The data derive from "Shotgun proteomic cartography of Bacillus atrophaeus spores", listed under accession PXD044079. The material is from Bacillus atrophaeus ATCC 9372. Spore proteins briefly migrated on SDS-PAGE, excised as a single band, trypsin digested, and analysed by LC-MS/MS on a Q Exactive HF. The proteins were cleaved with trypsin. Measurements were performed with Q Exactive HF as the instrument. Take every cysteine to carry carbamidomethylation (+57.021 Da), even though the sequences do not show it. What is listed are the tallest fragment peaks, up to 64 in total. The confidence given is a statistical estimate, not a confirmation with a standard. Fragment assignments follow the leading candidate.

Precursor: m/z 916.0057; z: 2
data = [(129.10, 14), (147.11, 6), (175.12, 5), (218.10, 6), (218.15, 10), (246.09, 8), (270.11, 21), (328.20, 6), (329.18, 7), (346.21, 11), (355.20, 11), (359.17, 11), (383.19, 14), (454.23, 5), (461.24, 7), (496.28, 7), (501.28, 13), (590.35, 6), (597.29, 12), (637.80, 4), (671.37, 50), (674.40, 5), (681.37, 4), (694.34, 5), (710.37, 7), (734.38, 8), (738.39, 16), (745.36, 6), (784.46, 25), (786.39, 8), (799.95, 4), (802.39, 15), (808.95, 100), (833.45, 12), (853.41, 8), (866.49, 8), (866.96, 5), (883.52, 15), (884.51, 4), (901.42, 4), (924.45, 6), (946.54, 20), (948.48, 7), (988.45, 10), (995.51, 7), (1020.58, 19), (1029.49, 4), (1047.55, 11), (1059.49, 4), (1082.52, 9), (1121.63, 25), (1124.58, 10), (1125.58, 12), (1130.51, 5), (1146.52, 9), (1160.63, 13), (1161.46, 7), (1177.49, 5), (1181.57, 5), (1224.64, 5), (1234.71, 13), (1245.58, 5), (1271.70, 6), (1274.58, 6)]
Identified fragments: y(1) at 147.11; y(2) at 218.15; y(3) at 346.21; y(4) at 461.24; y(6) at 671.37; y(7) at 784.46; y(8) at 883.52; y(9) at 1020.58; y(10) at 1121.63; y(11) at 1234.71; y(15)++ at 808.95; b(6) at 597.29; b(7) at 710.37; b(9) at 948.48; b(10) at 1047.55; b(11) at 1160.63; y(1)-H2O at 129.10; y(3)-H2O at 328.20; y(3)-NH3 at 329.18; y(8)-NH3 at 866.49; y(15)-H2O++ at 799.95; internal DPG at 270.11; internal PGDI at 383.19; internal PLDQ at 454.23; internal PGDII at 496.28
Peptide call: VDPGDIITHVLPLDQAK
How sure: confident, 99%
Modified residues: none; Molecular formula: C82H135N21O26; Calculated mass: 1829.9887 Da; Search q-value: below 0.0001; Protein: Probable NAD alcohol dehydrogenase (BATR1942_01965, A0ABN3Z5W8); Location: 342-358; Organism: Bacillus atrophaeus; Precursor neutral mass: 1829.997 Da; Order not fixed by the main ion series: V1-D2, P3-I6, P12-L13